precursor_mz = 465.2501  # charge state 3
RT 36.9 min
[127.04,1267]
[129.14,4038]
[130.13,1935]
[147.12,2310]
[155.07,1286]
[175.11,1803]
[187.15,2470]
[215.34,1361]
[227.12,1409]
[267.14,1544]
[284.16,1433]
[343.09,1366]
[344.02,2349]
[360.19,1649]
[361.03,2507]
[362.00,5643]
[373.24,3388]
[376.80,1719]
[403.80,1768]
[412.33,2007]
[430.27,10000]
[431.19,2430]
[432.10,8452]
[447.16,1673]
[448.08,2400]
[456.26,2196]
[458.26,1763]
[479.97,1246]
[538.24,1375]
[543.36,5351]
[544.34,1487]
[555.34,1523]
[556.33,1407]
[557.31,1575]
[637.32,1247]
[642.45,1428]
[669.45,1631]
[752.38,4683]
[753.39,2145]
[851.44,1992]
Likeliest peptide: FFKDVDVLGPEK (secure, 99%)
Chemical formula: C66H100N14O19; Mass error: -0.3 ppm; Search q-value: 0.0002; Source protein: Heat shock protein DnaJ domain protein (Ccel_0397, B8I5W5); Residues: 269-280; Neutral mass: 1392.728 Da; Residues whose order the peaks leave open: F1-D4, P10-E11
Labelled peaks:
147.12,y1+ +K
373.24,y3+ +PE
187.15,y3++
430.27,y4+ +G
543.36,y5+ +L
642.45,y6+ +V
538.24,b4+
637.32,b5+ +V
752.38,b6+ +D
376.80,b6++
851.44,b7+ +V
129.14,y1-H2O+
267.14,a2+
431.19,y4+ M+1
544.34,y5+ M+1
753.39,b6+ M+1

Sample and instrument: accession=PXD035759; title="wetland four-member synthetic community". The sample: organism: Ruminiclostridium cellulolyticum + Desulfovibrio vulgaris + Methanospirillum hungatei + Methanosaeta concilii; strain: H10 + Hildenborough + JF-1 + GP6; material: cells (quad-culture cell pellet); medium: modified VM medium with 10 g/L cellulose. Protein digestion was performed with trypsin. Instrument: LTQ Orbitrap Elite, HCD. MS2 resolution: low (0.5 m/z tolerance).